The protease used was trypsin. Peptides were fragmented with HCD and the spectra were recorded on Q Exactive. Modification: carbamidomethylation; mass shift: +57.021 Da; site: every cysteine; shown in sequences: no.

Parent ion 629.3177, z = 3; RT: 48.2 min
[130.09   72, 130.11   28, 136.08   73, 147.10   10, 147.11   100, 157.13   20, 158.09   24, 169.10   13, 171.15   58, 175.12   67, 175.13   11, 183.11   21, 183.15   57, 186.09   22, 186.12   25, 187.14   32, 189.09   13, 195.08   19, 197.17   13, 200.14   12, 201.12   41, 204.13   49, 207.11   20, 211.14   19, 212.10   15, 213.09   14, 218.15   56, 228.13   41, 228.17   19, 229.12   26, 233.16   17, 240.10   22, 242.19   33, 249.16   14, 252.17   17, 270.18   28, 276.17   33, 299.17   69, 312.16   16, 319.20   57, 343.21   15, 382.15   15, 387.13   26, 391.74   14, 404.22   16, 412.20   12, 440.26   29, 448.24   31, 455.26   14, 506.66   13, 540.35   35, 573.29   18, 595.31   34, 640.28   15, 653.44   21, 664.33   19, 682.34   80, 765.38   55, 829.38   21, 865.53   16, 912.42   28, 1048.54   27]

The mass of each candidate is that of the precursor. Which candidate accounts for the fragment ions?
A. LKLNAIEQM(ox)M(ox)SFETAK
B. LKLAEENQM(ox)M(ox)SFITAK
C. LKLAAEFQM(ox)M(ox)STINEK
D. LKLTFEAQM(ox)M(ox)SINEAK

A, sequence LKLNAIEQM(ox)M(ox)SFETAK. Totals of matched b and y ions: 11 for A, 4 for B, 3 for C and 3 for D.

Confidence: 0.99
Peak annotations:
130.09 y1-NH3
147.11 y1
200.14 y2-H2O
201.12 y2-NH3
218.15 y2
242.19 b2
299.17 int LNA
319.20 y3
391.74 b7++
448.24 y4
540.35 b5
595.31 y5
653.44 b6
664.33 y6-H2O
682.34 y6
765.38 y7-CH4SO
829.38 y7